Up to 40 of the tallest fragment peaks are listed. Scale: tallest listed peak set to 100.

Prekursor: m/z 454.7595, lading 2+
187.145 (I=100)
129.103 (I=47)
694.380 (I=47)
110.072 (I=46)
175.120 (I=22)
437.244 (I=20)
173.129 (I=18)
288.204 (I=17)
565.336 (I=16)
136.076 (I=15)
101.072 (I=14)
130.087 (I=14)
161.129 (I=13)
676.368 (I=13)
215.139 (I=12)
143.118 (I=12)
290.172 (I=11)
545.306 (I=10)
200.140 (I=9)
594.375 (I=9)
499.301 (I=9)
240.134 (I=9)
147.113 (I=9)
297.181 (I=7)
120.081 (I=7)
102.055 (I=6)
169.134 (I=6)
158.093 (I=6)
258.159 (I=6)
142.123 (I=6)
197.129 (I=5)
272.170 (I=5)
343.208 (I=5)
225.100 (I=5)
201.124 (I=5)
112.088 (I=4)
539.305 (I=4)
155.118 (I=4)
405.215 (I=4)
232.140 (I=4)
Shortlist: not identified

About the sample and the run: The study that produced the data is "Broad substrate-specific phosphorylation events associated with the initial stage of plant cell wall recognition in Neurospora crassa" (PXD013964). The sample was obtained from Neurospora crassa. Conditions of this sample: strain: FGSC 2489; genotype: wild type; medium: Vogel's salts, pre-grown on 2% sucrose; treatment: D-xylose; dose: 2 mM; time: 2 minute. The protease used was trypsin. The mass spectrometer used for acquisition was Q Exactive.